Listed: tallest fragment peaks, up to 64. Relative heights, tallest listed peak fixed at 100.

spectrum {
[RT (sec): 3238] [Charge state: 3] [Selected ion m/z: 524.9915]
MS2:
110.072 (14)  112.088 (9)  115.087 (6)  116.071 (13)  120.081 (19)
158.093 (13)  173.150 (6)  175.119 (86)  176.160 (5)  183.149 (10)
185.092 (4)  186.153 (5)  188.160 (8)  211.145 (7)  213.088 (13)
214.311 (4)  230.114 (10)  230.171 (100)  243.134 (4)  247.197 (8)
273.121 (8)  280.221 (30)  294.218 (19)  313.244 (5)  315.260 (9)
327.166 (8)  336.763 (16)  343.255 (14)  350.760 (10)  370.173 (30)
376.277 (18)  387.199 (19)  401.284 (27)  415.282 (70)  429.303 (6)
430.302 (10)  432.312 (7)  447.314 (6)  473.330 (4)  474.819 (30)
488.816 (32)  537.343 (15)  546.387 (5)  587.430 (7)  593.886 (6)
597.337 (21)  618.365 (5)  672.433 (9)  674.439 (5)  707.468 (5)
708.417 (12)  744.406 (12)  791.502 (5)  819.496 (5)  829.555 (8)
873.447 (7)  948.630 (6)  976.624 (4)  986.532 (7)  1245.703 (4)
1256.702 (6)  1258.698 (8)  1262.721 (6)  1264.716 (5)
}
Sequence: [TMT6plex]-K[TMT6plex]IEFPLPDR
P(correct): 0.99
Next best: none in contention
Elemental formula: C68[13C]8H123N15[15N]2O18; Theoretical neutral mass: 1571.9441 Da; Mass error: +5.4 ppm; Bonds covered: 7 of 8; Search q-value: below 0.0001; Protein's organism: Mus musculus
Ions assigned: 112.088 imm. R-NH3, 120.081 imm. F, 158.093 y(1)-NH3, 175.119 y(1), 183.149 internal PL-CO, 185.092 internal PD-CO, 211.145 internal PL, 213.088 internal PD, 230.171 intact tag, 243.134 internal IE, 273.121 y(2)-NH3, 294.218 b(1) 2+, 350.760 b(2) 2+, 370.173 y(3)-NH3, 387.199 y(3), 415.282 b(3) 2+, 488.816 b(4) 2+, 537.343 b(5) 2+, 587.430 b(1), 593.886 b(6) 2+, 597.337 y(5), 744.406 y(6), 829.555 b(3), 873.447 y(7), 948.630 a(4), 976.624 b(4), 986.532 y(8)

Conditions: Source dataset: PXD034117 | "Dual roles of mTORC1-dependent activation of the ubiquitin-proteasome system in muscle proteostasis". The biological source of the sample is Mus musculus. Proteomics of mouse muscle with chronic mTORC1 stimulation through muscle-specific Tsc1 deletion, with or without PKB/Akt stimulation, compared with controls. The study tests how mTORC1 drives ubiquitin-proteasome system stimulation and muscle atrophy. Digestion enzyme: trypsin. Instrument of acquisition: Q Exactive HF.